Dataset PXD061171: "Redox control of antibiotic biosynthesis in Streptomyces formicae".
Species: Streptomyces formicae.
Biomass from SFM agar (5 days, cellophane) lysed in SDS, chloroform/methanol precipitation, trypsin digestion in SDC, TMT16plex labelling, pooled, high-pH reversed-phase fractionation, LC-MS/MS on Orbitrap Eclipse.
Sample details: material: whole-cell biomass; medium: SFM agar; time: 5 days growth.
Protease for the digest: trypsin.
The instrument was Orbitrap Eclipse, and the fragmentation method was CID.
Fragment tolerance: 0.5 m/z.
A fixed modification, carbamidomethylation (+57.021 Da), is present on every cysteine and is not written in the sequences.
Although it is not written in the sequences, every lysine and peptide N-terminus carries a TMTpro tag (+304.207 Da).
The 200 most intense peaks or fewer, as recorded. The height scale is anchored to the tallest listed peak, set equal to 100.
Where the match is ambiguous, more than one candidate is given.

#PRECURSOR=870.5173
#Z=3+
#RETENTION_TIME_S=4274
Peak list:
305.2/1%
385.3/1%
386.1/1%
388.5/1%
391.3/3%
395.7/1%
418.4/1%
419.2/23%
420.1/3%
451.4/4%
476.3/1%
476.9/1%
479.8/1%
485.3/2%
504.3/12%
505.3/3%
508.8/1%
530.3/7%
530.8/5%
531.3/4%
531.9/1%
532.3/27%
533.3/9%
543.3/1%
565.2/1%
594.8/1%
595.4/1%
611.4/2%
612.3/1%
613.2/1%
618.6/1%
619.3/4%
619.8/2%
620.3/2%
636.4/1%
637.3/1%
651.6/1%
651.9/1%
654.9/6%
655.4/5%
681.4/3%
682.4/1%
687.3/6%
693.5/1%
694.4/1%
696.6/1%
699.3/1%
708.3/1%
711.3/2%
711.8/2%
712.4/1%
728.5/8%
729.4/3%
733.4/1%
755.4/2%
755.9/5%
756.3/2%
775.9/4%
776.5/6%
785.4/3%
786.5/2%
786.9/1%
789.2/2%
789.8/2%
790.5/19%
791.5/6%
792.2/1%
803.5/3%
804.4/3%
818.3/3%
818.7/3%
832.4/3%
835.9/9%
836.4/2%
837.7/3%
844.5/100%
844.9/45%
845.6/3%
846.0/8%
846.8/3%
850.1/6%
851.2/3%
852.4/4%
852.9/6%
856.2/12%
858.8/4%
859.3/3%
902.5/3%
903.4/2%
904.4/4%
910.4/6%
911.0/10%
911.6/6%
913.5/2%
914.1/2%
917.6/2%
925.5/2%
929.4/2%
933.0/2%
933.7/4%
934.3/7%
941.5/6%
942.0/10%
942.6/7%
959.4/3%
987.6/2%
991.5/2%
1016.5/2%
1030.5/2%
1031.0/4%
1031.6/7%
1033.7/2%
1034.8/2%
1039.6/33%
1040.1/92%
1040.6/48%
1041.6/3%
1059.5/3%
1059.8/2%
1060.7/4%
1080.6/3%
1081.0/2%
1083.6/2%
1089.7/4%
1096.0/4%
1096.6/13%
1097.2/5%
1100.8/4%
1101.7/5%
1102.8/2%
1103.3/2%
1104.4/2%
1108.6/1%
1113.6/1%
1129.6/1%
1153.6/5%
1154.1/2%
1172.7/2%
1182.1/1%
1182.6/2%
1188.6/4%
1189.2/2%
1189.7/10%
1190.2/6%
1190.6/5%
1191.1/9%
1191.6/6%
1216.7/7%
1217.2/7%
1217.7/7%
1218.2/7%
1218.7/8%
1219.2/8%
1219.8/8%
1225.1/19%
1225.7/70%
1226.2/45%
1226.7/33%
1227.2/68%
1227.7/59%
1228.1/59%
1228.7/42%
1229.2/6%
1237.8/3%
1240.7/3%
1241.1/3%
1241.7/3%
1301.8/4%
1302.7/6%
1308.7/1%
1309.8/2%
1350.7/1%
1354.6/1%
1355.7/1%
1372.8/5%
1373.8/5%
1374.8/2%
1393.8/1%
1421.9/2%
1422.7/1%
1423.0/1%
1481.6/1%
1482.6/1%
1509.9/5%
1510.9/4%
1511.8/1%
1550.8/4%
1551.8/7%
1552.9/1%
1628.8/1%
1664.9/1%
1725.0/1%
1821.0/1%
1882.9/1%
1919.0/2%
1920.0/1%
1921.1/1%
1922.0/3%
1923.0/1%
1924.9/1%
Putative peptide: NIPVGTTLHAIELRPGGGAK, 45%; or NIPVGTTIHAIELRPGGGAK, 45%
Fragment ions (top candidate): y1 at 451.4 | y6 at 790.5 | y8 at 1059.5 | y9 at 1188.6 | y10 at 1301.8 | y11 at 1372.8 | y12 at 1509.9 | y12 2+ at 755.4 | y16 2+ at 942.0 | y18 2+ at 1040.1 | y19 2+ at 1096.6 | b1 at 419.2 | b2 at 532.3 | b4 at 728.5 | b5 at 785.4 | b8 at 1100.8 | b9 at 1237.8 | b10 2+ at 654.9 | b11 at 1421.9 | b12 at 1550.8 | b14 2+ at 911.0 | b3-H2O at 611.4 | a1 at 391.3 | b1 iso1 at 420.1 | b2 iso1 at 533.3 | b3-H2O iso1 at 612.3 | b4 iso1 at 729.4 | b5 iso1 at 786.5 | y6 iso1 at 791.5 | y11 iso1 at 1373.8 | b11 iso1 at 1422.7 | y12 iso1 at 1510.9